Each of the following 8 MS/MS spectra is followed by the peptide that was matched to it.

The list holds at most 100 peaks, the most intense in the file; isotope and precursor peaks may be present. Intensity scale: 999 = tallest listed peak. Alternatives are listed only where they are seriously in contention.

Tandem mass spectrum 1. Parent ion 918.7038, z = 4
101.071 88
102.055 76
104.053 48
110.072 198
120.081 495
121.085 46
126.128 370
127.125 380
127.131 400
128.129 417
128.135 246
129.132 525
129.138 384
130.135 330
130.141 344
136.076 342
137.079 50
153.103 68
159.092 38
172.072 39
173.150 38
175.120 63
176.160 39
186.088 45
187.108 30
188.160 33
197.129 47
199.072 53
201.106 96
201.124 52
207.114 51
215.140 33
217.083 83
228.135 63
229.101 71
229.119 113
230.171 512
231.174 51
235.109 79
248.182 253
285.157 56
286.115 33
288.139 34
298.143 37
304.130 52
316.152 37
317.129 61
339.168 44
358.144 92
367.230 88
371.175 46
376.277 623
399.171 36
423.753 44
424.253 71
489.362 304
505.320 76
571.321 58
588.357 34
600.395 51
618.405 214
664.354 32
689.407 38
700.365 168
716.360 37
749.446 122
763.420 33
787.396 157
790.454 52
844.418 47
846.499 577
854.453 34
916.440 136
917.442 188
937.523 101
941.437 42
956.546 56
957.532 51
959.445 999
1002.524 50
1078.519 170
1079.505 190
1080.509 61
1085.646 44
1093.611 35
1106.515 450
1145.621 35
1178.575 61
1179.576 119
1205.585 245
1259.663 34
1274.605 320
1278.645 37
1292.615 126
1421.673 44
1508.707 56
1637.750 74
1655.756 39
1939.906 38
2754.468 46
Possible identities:
- (+229.16)-HGFESGDFVSFSEVQGMVELNGNQPMEIK(+229.16) selected as M+1 (0.99)
Peak identities: 376.277 (y(1)) | 489.362 (y(2)) | 618.405 (y(3)) | 749.446 (y(4)) | 846.499 (y(5)) | 423.753 (y(5)(2+)) | 1145.621 (y(8)) | 1259.663 (y(9)) | 367.230 (b(1)) | 424.253 (b(2)) | 571.321 (b(3)) | 700.365 (b(4)) | 787.396 (b(5)) | 844.418 (b(6)) | 959.445 (b(7)) | 1106.515 (b(8)) | 1205.585 (b(9)) | 1292.615 (b(10)) | 1655.756 (b(13)) | 1939.906 (b(16)) | 600.395 (y(3)-18) | 956.546 (y(6)-18) | 957.532 (y(6)-17) | 941.437 (b(7)-18) | 1274.605 (b(10)-18) | 1421.673 (b(11)-18) | 1508.707 (b(12)-18) | 1637.750 (b(13)-18) | 1078.519 (a(8)) | 172.072 (internal NG) | 186.088 (internal QG) | 187.108 (internal VS) | 199.072 (internal ES-18) | 201.106 (internal PM-28) | 201.124 (internal EV-28) | 207.114 (internal SF-28) | 217.083 (internal ES) | 228.135 (internal VQ) | 229.101 (internal PM) | 229.119 (internal EV) | 235.109 (internal SF) | 285.157 (internal VQG) | 286.115 (internal NGN) | 288.139 (internal GMV) | 298.143 (internal SEV-18) | 316.152 (internal SEV) | 317.129 (internal QGM) | 358.144 (internal PME) | 101.071 (immonium Q) | 102.055 (immonium E) | 104.053 (immonium M) | 110.072 (immonium H) | 120.081 (immonium F) | 230.171 (intact tag) | 126.128 (reporter ion) | 127.125 (reporter ion) | 127.131 (reporter ion) | 128.129 (reporter ion) | 128.135 (reporter ion) | 129.132 (reporter ion) | 129.138 (reporter ion) | 130.135 (reporter ion) | 130.141 (reporter ion) | 121.085 (immonium F+i) | 231.174 (intact tag+i)

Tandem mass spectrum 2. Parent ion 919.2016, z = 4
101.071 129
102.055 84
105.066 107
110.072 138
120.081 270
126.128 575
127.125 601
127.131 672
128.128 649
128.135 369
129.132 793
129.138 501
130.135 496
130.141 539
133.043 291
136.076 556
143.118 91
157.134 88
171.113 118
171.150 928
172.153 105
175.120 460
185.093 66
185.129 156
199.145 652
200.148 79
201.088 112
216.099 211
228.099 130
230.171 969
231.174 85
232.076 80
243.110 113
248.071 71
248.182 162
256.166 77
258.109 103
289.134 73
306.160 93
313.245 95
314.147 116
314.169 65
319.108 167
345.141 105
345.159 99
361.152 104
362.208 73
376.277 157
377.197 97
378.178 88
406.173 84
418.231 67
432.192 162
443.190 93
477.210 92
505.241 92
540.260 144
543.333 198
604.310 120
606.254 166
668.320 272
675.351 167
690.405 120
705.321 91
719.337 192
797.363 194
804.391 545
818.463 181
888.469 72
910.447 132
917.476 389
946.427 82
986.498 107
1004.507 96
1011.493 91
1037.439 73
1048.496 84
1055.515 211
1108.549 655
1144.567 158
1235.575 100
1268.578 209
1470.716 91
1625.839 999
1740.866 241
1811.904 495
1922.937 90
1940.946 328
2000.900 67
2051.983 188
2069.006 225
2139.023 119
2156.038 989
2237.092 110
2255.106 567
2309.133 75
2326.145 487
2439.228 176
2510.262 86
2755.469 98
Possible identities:
- VVYGGGAAEISC(+57.02)ALAVSQEADK(+229.16)C(+57.02)PTLEQYAMR (0.99)
Precursor mass error: -0.4 ppm
Peak identities: 175.120 (y(1)) | 306.160 (y(2)) | 377.197 (y(3)) | 540.260 (y(4)) | 668.320 (y(5)) | 797.363 (y(6)) | 910.447 (y(7)) | 1011.493 (y(8)) | 1108.549 (y(9)) | 1268.578 (y(10)) | 1625.839 (y(11)) | 1740.866 (y(12)) | 1811.904 (y(13)) | 1940.946 (y(14)) | 2069.006 (y(15)) | 2156.038 (y(16)) | 2255.106 (y(17)) | 2326.145 (y(18)) | 2439.228 (y(19)) | 2510.262 (y(20)) | 199.145 (b(2)) | 362.208 (b(3)) | 604.310 (b(7)) | 675.351 (b(8)) | 804.391 (b(9)) | 917.476 (b(10)) | 1004.507 (b(11)) | 1235.575 (b(13)) | 289.134 (y(2)-17) | 1922.937 (y(14)-18) | 2051.983 (y(15)-17) | 2139.023 (y(16)-17) | 2237.092 (y(17)-18) | 2309.133 (y(18)-17) | 986.498 (b(11)-18) | 171.150 (a(2)) | 143.118 (internal AV-28) | 157.134 (internal AL-28) | 171.113 (internal AV) | 185.129 (internal AL) | 201.088 (internal AE) | 216.099 (internal SQ) | 232.076 (internal C(+57.02)A) | 243.110 (internal GGGA) | 248.071 (internal SC(+57.02)) | 256.166 (internal ALA) | 258.109 (internal QE) | 319.108 (internal SC(+57.02)A) | 345.141 (internal SQE) | 345.159 (internal C(+57.02)AL) | 432.192 (internal ISC(+57.02)A) | 101.071 (immonium Q) | 102.055 (immonium E) | 133.043 (immonium C(cam)) | 136.076 (immonium Y) | 230.171 (intact tag) | 126.128 (reporter ion) | 127.125 (reporter ion) | 127.131 (reporter ion) | 128.128 (reporter ion) | 128.135 (reporter ion) | 129.132 (reporter ion) | 129.138 (reporter ion) | 130.135 (reporter ion) | 130.141 (reporter ion) | 172.153 (a(2)+i) | 200.148 (b(2)+i) | 231.174 (intact tag+i)

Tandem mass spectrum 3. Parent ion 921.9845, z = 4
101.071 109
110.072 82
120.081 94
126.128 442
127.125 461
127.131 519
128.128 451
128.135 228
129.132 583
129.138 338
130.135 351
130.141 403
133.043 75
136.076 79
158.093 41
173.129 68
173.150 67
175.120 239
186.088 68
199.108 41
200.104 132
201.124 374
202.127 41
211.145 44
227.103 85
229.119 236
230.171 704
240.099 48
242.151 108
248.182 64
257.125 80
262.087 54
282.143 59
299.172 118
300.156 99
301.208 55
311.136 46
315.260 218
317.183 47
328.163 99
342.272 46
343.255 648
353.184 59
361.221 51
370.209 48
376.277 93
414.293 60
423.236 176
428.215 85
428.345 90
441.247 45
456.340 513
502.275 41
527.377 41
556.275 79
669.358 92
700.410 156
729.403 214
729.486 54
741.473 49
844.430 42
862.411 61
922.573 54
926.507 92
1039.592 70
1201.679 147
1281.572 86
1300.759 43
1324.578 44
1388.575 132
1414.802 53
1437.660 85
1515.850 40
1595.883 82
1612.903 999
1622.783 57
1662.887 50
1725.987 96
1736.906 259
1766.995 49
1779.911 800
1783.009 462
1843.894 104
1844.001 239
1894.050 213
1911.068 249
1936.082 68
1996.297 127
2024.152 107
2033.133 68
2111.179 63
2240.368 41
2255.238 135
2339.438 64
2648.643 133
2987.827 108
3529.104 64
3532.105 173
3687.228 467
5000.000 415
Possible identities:
- DIAQQLQATC(+57.02)TSLGSSIQGLPTNVK(+229.16)DQVQQAR (0.98)
Precursor mass error: -0.4 ppm
Peak identities: 175.120 (y(1)) | 502.275 (y(4)) | 729.403 (y(6)) | 844.430 (y(7)) | 1201.679 (y(8)) | 1300.759 (y(9)) | 1414.802 (y(10)) | 1515.850 (y(11)) | 1612.903 (y(12)) | 1725.987 (y(13)) | 1783.009 (y(14)) | 1911.068 (y(15)) | 2024.152 (y(16)) | 2111.179 (y(17)) | 2255.238 (y(19)) | 229.119 (b(2)) | 300.156 (b(3)) | 428.215 (b(4)) | 556.275 (b(5)) | 669.358 (b(6)) | 158.093 (y(1)-17) | 1595.883 (y(12)-17) | 1894.050 (y(15)-17) | 282.143 (b(3)-18) | 201.124 (a(2)) | 299.172 (internal IQG) | 328.163 (internal AQQ) | 370.209 (internal QQL) | 441.247 (internal IAQQ) | 101.071 (immonium Q) | 133.043 (immonium C(cam)) | 230.171 (intact tag) | 126.128 (reporter ion) | 127.125 (reporter ion) | 127.131 (reporter ion) | 128.128 (reporter ion) | 128.135 (reporter ion) | 129.132 (reporter ion) | 129.138 (reporter ion) | 130.135 (reporter ion) | 130.141 (reporter ion) | 202.127 (a(2)+i)

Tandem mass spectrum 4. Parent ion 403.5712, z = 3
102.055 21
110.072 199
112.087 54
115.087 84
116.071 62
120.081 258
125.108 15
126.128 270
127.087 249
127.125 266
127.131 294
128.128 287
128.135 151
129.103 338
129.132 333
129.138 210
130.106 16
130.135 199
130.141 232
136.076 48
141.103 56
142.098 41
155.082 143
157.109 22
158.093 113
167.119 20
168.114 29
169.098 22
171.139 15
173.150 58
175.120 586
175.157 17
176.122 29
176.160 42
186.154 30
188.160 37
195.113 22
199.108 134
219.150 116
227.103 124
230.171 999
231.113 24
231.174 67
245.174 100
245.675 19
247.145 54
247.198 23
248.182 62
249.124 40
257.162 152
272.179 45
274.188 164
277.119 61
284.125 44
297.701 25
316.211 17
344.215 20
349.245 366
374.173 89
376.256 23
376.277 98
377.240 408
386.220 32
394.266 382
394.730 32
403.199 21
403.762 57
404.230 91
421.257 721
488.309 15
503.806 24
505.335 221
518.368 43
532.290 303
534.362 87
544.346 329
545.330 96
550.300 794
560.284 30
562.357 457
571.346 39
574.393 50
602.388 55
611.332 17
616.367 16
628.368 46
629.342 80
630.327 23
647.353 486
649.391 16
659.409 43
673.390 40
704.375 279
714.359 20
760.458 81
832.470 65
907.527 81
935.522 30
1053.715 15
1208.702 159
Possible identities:
- FK(+229.16)GPEFVR (0.99)
Precursor mass error: +0.1 ppm
Peak identities: 175.120 (y(1)) | 274.188 (y(2)) | 421.257 (y(3)) | 550.300 (y(4)) | 647.353 (y(5)) | 704.375 (y(6)) | 505.335 (b(2)) | 562.357 (b(3)) | 659.409 (b(4)) | 394.730 (b(5)(2+)) | 935.522 (b(6)) | 157.109 (y(1)-18) | 158.093 (y(1)-17) | 257.162 (y(2)-17) | 532.290 (y(4)-18) | 629.342 (y(5)-18) | 630.327 (y(5)-17) | 488.309 (b(2)-17) | 544.346 (b(3)-18) | 545.330 (b(3)-17) | 386.220 (b(5)-17(2+)) | 534.362 (a(3)) | 907.527 (a(6)) | 1208.702 (precursor) | 127.087 (internal GP-28) | 155.082 (internal GP) | 199.108 (internal PE-28) | 219.150 (internal FV-28) | 227.103 (internal PE) | 247.145 (internal FV) | 249.124 (internal EF-28) | 277.119 (internal EF) | 284.125 (internal GPE) | 374.173 (internal PEF) | 102.055 (immonium E) | 112.087 (immonium R-17) | 120.081 (immonium F) | 230.171 (intact tag) | 126.128 (reporter ion) | 127.125 (reporter ion) | 127.131 (reporter ion) | 128.128 (reporter ion) | 128.135 (reporter ion) | 129.132 (reporter ion) | 129.138 (reporter ion) | 130.135 (reporter ion) | 130.141 (reporter ion) | 176.122 (y(1)+i) | 231.174 (intact tag+i)

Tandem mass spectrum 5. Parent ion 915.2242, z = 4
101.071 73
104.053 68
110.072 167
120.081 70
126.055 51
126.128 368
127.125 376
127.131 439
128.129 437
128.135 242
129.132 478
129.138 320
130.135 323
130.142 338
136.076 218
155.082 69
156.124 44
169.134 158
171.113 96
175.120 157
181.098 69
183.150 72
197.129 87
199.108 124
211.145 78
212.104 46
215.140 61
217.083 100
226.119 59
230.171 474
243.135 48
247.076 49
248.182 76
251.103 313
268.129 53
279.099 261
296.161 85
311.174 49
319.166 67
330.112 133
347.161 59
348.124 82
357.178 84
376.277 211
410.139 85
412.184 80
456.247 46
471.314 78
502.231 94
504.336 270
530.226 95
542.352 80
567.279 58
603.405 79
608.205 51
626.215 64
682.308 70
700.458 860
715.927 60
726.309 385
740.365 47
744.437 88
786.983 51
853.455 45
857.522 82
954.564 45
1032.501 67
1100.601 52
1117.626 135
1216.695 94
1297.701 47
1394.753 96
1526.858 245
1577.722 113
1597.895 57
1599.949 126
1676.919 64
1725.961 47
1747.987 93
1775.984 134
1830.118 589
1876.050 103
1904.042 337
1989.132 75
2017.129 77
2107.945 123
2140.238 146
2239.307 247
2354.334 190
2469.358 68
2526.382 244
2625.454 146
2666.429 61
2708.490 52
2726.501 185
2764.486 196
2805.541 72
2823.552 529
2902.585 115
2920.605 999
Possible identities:
- LENVLFGPHDC(+57.02)SHAPPDGYPIIPTSGSVPVQK(+229.16) (0.90)
Precursor mass error: +4.8 ppm
Peak identities: 376.277 (y(1)) | 504.336 (y(2)) | 603.405 (y(3)) | 700.458 (y(4)) | 243.135 (b(2)) | 357.178 (b(3)) | 456.247 (b(4)) | 1577.722 (b(14)) | 853.455 (b(8)-17) | 215.140 (a(2)) | 101.071 (immonium Q) | 110.072 (immonium H) | 120.081 (immonium F) | 136.076 (immonium Y) | 230.171 (intact tag) | 126.128 (reporter ion) | 127.125 (reporter ion) | 127.131 (reporter ion) | 128.129 (reporter ion) | 128.135 (reporter ion) | 129.132 (reporter ion) | 129.138 (reporter ion) | 130.135 (reporter ion) | 130.142 (reporter ion)

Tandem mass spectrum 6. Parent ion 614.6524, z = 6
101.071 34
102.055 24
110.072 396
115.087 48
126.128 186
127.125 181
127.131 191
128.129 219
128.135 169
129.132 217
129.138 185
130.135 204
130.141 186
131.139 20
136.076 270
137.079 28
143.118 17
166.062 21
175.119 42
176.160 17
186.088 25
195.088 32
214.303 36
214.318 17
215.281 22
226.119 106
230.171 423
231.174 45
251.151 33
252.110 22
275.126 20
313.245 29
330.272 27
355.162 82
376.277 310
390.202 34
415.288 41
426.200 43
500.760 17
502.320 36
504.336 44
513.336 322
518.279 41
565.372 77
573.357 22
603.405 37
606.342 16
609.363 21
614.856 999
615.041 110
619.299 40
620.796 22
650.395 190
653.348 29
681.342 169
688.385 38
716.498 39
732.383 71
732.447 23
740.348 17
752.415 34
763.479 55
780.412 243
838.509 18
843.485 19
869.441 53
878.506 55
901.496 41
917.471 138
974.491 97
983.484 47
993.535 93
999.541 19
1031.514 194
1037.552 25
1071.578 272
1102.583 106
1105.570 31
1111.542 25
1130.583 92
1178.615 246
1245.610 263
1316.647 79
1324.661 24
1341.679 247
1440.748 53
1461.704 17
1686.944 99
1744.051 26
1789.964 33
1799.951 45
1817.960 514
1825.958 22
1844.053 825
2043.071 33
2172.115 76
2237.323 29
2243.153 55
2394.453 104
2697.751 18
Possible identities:
- (+229.16)-NSSYVHGGVDASGK(+229.16)PQEAVYGQN(+0.98)DIHHK(+229.16) (0.98)
Precursor mass error: -1.0 ppm
Peak identities: 376.277 (y(1)) | 513.336 (y(2)) | 650.395 (y(3)) | 763.479 (y(4)) | 878.506 (y(5)) | 993.535 (y(6)) | 1178.615 (y(8)) | 1341.679 (y(9)) | 1440.748 (y(10)) | 518.279 (b(3)) | 681.342 (b(4)) | 780.412 (b(5)) | 917.471 (b(6)) | 974.491 (b(7)) | 1031.514 (b(8)) | 1130.583 (b(9)) | 1245.610 (b(10)) | 1316.647 (b(11)) | 1817.960 (b(14)) | 2043.071 (b(16)) | 2172.115 (b(17)) | 2243.153 (b(18)) | 1324.661 (y(9)-17) | 1799.951 (b(14)-18) | 653.348 (a(4)) | 752.415 (a(5)) | 1102.583 (a(9)) | 1789.964 (a(14)) | 186.088 (internal GQ) | 195.088 (internal HG) | 226.119 (internal PQ) | 251.151 (internal IH) | 252.110 (internal HGG) | 275.126 (internal HH) | 355.162 (internal PQE) | 415.288 (internal GK(+229.16)) | 426.200 (internal PQEA) | 502.320 (internal SGK(+229.16)) | 573.357 (internal ASGK(+229.16)) | 101.071 (immonium Q) | 102.055 (immonium E) | 110.072 (immonium H) | 136.076 (immonium Y) | 230.171 (intact tag) | 126.128 (reporter ion) | 127.125 (reporter ion) | 127.131 (reporter ion) | 128.129 (reporter ion) | 128.135 (reporter ion) | 129.132 (reporter ion) | 129.138 (reporter ion) | 130.135 (reporter ion) | 130.141 (reporter ion) | 131.139 (reporter ion) | 137.079 (immonium Y+i) | 231.174 (intact tag+i)

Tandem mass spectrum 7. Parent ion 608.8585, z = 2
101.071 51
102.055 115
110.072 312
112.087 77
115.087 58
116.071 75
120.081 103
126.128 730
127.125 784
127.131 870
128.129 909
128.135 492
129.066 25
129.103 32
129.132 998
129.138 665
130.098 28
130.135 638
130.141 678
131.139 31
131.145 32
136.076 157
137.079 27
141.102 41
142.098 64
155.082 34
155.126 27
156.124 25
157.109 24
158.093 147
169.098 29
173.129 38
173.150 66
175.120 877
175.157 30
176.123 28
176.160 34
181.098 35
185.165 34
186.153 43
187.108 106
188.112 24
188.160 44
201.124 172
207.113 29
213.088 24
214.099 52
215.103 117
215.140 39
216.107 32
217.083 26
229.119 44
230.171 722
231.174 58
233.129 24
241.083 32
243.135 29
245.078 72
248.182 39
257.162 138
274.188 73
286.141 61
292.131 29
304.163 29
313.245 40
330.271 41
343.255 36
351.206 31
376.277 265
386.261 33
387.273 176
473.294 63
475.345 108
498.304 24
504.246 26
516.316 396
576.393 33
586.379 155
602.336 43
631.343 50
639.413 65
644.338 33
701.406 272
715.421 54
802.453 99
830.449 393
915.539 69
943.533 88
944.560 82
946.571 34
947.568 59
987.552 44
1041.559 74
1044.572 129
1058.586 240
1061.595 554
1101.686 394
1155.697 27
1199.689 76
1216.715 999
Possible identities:
- DLK(+229.16)DEIVR (0.99)
Precursor mass error: -0.1 ppm
Peak identities: 175.120 (y(1)) | 274.188 (y(2)) | 387.273 (y(3)) | 516.316 (y(4)) | 631.343 (y(5)) | 1101.686 (y(7)) | 229.119 (b(2)) | 586.379 (b(3)) | 701.406 (b(4)) | 351.206 (b(4)(2+)) | 830.449 (b(5)) | 943.533 (b(6)) | 157.109 (y(1)-18) | 158.093 (y(1)-17) | 257.162 (y(2)-17) | 498.304 (y(4)-18) | 201.124 (a(2)) | 802.453 (a(5)) | 915.539 (a(6)) | 1216.715 (precursor) | 602.336 (internal K(+229.16)DE) | 715.421 (internal LK(+229.16)DE) | 102.055 (immonium E) | 112.087 (immonium R-17) | 230.171 (intact tag) | 126.128 (reporter ion) | 127.125 (reporter ion) | 127.131 (reporter ion) | 128.129 (reporter ion) | 128.135 (reporter ion) | 129.132 (reporter ion) | 129.138 (reporter ion) | 130.135 (reporter ion) | 130.141 (reporter ion) | 131.139 (reporter ion) | 131.145 (reporter ion) | 176.123 (y(1)+i) | 231.174 (intact tag+i)

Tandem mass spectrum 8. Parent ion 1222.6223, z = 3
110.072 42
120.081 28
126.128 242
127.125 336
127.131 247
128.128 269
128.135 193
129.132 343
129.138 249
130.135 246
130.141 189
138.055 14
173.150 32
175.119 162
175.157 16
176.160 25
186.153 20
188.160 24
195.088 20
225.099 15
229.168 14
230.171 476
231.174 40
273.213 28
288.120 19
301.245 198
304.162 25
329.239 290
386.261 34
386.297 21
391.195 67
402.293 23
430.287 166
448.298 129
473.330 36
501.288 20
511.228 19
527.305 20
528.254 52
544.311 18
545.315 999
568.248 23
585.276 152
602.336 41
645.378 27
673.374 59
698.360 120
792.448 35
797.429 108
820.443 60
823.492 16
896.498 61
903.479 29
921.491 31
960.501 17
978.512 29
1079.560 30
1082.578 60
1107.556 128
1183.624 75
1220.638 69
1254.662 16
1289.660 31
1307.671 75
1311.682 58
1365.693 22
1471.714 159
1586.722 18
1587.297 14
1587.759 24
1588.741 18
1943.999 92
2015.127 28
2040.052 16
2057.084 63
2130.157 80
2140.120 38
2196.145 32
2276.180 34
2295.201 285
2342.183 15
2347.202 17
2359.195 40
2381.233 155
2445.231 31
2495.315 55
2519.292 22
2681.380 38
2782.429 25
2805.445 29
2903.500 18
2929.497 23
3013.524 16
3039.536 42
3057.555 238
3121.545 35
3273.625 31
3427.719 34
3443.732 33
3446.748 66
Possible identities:
- (+229.16)-VTN(+0.98)GAFTGEISPGM(+15.99)IK(+229.16)DC(+57.02)GATWVVLGHSER selected as M+1 (0.90)
Peak identities: 175.119 (y(1)) | 304.162 (y(2)) | 391.195 (y(3)) | 528.254 (y(4)) | 585.276 (y(5)) | 698.360 (y(6)) | 797.429 (y(7)) | 896.498 (y(8)) | 1082.578 (y(9)) | 1183.624 (y(10)) | 1254.662 (y(11)) | 1311.682 (y(12)) | 1471.714 (y(13)) | 1943.999 (y(15)) | 2057.084 (y(16)) | 2445.231 (y(20)) | 329.239 (b(1)) | 430.287 (b(2)) | 545.315 (b(3)) | 602.336 (b(4)) | 673.374 (b(5)) | 820.443 (b(6)) | 921.491 (b(7)) | 978.512 (b(8)) | 1107.556 (b(9)) | 1220.638 (b(10)) | 1307.671 (b(11)) | 511.228 (y(4)-17) | 568.248 (y(5)-17) | 2040.052 (y(16)-17) | 2140.120 (y(17)-64) | 2381.233 (y(20)-64) | 527.305 (b(3)-18) | 903.479 (b(7)-18) | 960.501 (b(8)-18) | 1289.660 (b(11)-18) | 2015.127 (b(16)-64) | 2130.157 (b(17)-64) | 2347.202 (b(19)-64) | 2519.292 (b(21)-64) | 2903.500 (b(24)-64) | 301.245 (a(1)) | 402.293 (a(2)) | 645.378 (a(5)) | 792.448 (a(6)) | 1079.560 (a(9)) | 195.088 (internal GH) | 225.099 (internal HS) | 288.120 (internal TGE) | 110.072 (immonium H) | 120.081 (immonium F) | 230.171 (intact tag) | 126.128 (reporter ion) | 127.125 (reporter ion) | 127.131 (reporter ion) | 128.128 (reporter ion) | 128.135 (reporter ion) | 129.132 (reporter ion) | 129.138 (reporter ion) | 130.135 (reporter ion) | 130.141 (reporter ion) | 231.174 (intact tag+i)

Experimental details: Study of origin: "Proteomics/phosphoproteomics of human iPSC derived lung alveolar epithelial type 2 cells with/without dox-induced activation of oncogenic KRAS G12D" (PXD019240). Biological source: Homo sapiens. Human iPSC-derived alveolar epithelial type 2 cells (iAEC2s) engineered with a doxycycline-inducible oncogenic KRAS G12D cassette were used to model the earliest events of lung adenocarcinoma initiation. Dox-exposed and vehicle-exposed cells were compared by TMT-labelled deep proteomics and phosphoproteomics; all eight samples were pooled in one TMT set, so every run holds both conditions. The protease used was trypsin. Measured on Q Exactive HF-X. The software merged each recognised isotope cluster into one peak at charge 1.